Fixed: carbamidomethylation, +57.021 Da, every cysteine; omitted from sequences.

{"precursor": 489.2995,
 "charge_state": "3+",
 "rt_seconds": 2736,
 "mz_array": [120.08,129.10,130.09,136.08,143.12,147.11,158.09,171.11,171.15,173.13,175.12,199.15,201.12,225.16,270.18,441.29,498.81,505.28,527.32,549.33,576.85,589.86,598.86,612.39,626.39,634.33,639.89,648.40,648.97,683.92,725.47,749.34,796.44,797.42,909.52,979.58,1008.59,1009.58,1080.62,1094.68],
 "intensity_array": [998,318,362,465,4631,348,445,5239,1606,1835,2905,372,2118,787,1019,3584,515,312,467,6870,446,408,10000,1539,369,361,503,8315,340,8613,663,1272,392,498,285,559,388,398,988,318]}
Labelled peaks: a2 (143.12) | y1-NH3 (158.09) | b2 (171.11) | int VV-CO (171.15) | int VT-CO (173.13) | y1 (175.12) | int VV (199.15) | int VT (201.12) | b3 (270.18) | y7(2+) (441.29) | y8(2+) (498.81) | y9(2+) (549.33) | b11(2+) (589.86) | y10(2+) (598.86) | y5 (612.39) | y11-NH3(2+) (639.89) | y11(2+) (648.40) | y12(2+) (683.92) | y6 (725.47) | y8-NH3 (979.58) | y9-NH3 (1080.62)
Assignment: VAVVTDRLPNIIR
Probability: 99%
Modifications: none | Elemental formula: C65H116N20O18 | Mass error: -0.7 ppm | Cleavages seen: 10 of 12 | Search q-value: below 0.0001 | Observed mass: 1464.877 Da | Residues the ladder does not order: P9-I11

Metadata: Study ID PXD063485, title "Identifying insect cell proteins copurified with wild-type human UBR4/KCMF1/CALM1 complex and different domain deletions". Species sampled: Trichoplusia ni. The sample: strain: High Five cells; material: purified recombinant human UBR4/KCMF1/CALM1 complex with copurified insect proteins; extract: HisTrap affinity and size-exclusion purification. Digestion: trypsin. Recorded with HCD fragmentation (instrument: Orbitrap Exploris 480).